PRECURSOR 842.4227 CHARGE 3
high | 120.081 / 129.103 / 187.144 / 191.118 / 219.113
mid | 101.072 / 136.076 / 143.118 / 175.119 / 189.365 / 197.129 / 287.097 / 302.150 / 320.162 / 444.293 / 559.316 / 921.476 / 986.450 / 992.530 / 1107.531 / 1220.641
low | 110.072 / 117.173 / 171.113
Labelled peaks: 101.072 imm(Q); 120.081 imm(F); 175.119 y1; 191.118 a2; 219.113 b2; 287.097 internal DGN; 302.150 b3-H2O; 320.162 b3; 444.293 y4; 559.316 y5; 921.476 y8; 992.530 y9; 1107.531 y10; 1220.641 y11
Proposed sequence: AFTLDGNIDTEKIDASFQDGVLR
Conf.: fairly confident
Mods: none; Elemental formula: C110H173N29O39; Calculated mass: 2524.2445 Da; Precursor mass error: +0.7 ppm; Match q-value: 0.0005; Protein: Hsp20/alpha crystallin family protein (ibpA3, Q0KA57); Position in protein: 101-123; Taxon: Cupriavidus necator; Measured neutral mass: 2524.246 Da; Order taken from the database: A1-F2, L4-K12, S16-Q18, G20-L22

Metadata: Organism of origin: Cupriavidus necator H16. Sample conditions: strain: Re2058/pCB113 (derived from H16); material: promoter pull-down eluate from crude protein extract; medium: mineral salts medium with canola oil and urea; treatment: promoter DNA pull-down. Digestion: trypsin. Tandem mass spectra were obtained on Q Exactive HF. Charge deconvolution was applied to those fragments whose charge was readable.